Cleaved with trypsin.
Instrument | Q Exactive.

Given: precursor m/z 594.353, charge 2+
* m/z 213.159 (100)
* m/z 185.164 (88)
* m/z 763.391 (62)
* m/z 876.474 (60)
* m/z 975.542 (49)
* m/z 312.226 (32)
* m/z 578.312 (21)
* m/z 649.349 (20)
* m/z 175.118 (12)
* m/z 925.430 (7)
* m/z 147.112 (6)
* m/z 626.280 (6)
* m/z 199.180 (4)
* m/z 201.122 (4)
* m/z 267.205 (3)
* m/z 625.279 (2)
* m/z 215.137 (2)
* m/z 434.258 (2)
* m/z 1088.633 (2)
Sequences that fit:
* VLVINAGSSSLK 99%
Formula: C52H94N14O17
Calculated mass: 1186.6921 Da
Explained intensity: 92%
Measured neutral mass: 1186.691 Da
Termini: one end was not made by the enzyme
Stretches of unproven order: G7-S8, S9-L11
Peaks accounted for: [(147.112, "y1"), (434.258, "y4"), (578.312, "y6"), (649.349, "y7"), (763.391, "y8"), (876.474, "y9"), (975.542, "y10"), (1088.633, "y11"), (213.159, "b2"), (312.226, "b3"), (185.164, "a2"), (201.122, "SL internal")]